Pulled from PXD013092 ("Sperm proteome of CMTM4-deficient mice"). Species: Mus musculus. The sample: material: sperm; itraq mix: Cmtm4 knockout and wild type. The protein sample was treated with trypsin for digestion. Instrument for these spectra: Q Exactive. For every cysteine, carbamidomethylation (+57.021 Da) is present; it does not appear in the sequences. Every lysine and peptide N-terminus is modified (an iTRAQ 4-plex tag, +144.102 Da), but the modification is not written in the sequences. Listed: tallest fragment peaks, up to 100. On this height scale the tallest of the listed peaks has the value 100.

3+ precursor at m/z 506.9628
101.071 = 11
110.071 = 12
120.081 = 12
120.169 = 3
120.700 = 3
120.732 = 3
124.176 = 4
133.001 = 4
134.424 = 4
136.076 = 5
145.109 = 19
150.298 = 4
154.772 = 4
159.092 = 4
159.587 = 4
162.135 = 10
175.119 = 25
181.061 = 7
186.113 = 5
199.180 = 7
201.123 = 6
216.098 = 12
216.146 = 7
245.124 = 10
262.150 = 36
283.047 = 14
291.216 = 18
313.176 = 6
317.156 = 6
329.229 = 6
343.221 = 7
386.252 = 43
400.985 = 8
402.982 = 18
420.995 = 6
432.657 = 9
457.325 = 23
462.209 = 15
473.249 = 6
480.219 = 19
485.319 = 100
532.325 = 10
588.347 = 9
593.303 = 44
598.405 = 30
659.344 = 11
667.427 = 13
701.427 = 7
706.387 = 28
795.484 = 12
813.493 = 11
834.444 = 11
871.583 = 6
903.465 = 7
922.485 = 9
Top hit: ALGVLSQLIW[Dioxidation]SR
Assignment confidence: highly likely
Molecular formula: C66[13C]3H115N18[15N]O19 | Precursor error: -1.4 ppm | Share of listed intensity explained: 67% | Bonds covered: 11 of 11 | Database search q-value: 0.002 | Source protein: Citrate synthase (Csl, Q80X68) | Organism: Mus musculus | Order not shown by the fragments: none
Fragment annotation: 175.119 = y1 | 262.150 = y2 | 480.219 = y3 | 593.303 = y4 | 706.387 = y5 | 834.444 = y6 | 216.146 = b1 | 329.229 = b2 | 386.252 = b3 | 485.319 = b4 | 598.405 = b5 | 813.493 = b7 | 245.124 = y2-NH3 | 462.209 = y3-H2O | 903.465 = y7-H2O | 667.427 = b6-H2O | 795.484 = b7-H2O | 457.325 = a4 | 201.123 = internal LS | 216.098 = internal SQ | 101.071 = imm Q | 159.092 = imm W | 145.109 = cleaved tag